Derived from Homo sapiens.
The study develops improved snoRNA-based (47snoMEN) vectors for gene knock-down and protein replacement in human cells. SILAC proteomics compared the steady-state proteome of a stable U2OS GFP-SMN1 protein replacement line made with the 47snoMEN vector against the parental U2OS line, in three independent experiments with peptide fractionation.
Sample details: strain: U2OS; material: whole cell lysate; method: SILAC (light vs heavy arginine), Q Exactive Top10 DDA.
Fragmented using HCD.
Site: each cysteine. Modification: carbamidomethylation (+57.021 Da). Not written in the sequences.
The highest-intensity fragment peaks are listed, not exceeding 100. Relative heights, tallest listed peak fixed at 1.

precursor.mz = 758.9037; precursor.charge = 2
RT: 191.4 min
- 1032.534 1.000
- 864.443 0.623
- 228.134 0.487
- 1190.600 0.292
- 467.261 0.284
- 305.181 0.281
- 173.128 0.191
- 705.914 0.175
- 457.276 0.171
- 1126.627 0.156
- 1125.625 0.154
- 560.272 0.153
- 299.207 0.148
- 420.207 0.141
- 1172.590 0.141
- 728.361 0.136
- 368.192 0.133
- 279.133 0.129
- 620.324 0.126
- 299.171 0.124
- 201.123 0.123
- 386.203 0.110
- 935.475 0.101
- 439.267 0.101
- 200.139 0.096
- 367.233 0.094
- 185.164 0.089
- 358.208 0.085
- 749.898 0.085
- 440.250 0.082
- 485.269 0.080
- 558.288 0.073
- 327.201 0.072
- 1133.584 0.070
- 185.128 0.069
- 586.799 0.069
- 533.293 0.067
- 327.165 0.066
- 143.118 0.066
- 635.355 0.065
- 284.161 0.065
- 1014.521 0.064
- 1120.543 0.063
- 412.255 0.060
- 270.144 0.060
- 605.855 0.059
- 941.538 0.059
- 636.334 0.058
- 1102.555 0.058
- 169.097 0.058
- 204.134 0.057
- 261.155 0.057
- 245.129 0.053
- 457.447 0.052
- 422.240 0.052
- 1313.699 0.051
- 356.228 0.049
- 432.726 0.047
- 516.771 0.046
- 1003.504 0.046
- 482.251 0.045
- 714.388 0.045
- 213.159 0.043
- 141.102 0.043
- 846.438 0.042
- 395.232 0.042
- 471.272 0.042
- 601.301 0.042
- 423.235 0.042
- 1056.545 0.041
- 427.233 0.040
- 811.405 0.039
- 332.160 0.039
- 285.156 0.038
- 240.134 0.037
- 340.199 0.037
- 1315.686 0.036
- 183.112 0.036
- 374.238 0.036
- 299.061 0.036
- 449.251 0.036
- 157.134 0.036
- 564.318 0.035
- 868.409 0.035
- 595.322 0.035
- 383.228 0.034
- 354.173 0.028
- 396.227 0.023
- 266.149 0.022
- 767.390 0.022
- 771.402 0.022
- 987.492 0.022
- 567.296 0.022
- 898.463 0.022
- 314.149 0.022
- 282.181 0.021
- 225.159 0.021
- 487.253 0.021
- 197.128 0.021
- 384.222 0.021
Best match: GGLVGTPAPFSIDTKG
Certainty: very strong
PTMs: none
Share of listed intensity explained: 65%
Taxon: Homo sapiens
Measured neutral mass: 1515.793 Da
Marked peaks: 204.13 [y2], 305.18 [y3], 420.21 [y4], 533.29 [y5], 620.32 [y6], 767.39 [y7], 864.44 [y8], 432.73 [y8 2+], 935.48 [y9], 1032.53 [y10], 516.77 [y10 2+], 1133.58 [y11], 567.30 [y11 2+], 1190.60 [y12], 228.13 [b3], 327.20 [b4], 384.22 [b5], 485.27 [b6], 846.44 [y8-H2O], 1014.52 [y10-H2O], 558.29 [y11-H2O 2+], 1172.59 [y12-H2O], 586.80 [y12-H2O 2+], 636.33 [y13-H2O 2+], 467.26 [b6-H2O], 564.32 [b7-H2O], 635.36 [b8-H2O], 200.14 [a3], 299.21 [a4], 356.23 [a5], 457.28 [a6], 749.90 [precursor-H2O 2+], 141.10 [int(PA-CO)], 169.10 [int(PA)], 173.13 [int(SI-CO)], 183.11 [int(SI-H2O)], 185.16 [int(LV-CO)], 201.12 [int(SI)], 213.16 [int(LV)], 245.13 [int(PF)], 266.15 [int(PAP)], 270.14 [int(TPA)], 314.15 [int(PFS-H2O)], 327.17 [int(GTPA)], 332.16 [int(PFS)], 560.27 [int(PFSID)]